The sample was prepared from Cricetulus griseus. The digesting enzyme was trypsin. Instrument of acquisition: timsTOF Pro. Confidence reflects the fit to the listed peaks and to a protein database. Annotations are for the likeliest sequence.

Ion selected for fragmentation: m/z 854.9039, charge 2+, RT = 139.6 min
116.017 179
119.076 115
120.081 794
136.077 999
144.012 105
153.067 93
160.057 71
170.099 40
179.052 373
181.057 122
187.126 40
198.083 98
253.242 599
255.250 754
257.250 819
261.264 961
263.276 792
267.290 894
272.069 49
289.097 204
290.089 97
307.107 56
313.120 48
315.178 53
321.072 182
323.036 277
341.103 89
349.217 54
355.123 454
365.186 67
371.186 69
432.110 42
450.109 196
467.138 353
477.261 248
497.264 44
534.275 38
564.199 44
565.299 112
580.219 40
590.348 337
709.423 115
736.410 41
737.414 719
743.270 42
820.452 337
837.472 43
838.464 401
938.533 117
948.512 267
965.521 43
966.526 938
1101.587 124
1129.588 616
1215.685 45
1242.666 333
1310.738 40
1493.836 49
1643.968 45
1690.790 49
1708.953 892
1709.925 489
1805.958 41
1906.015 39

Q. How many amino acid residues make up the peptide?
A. Length: 11 residues.

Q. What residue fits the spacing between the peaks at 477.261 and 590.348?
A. For a gap of 113.087, the match is leucine or isoleucine (L/I), with residue mass 113.084.

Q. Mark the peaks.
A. imm(F) at 120.081, imm(Y) at 136.077, y1 at 179.052, y2-H2O at 289.097, y2 at 307.107, y3-NH3 at 450.109, y3 at 467.138, b2 at 477.261, y4 at 580.219, b3 at 590.348, a4 at 709.423, b4 at 737.414, b5-H2O at 820.452, b5 at 838.464, a6 at 938.533, b6-H2O at 948.512, b6 at 966.526, a7 at 1101.587, b7 at 1129.588, b8 at 1242.666

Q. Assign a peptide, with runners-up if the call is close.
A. (tmtpro)-GDIFTQYIC(cam)QC(cam)
Confidence in the match: 99%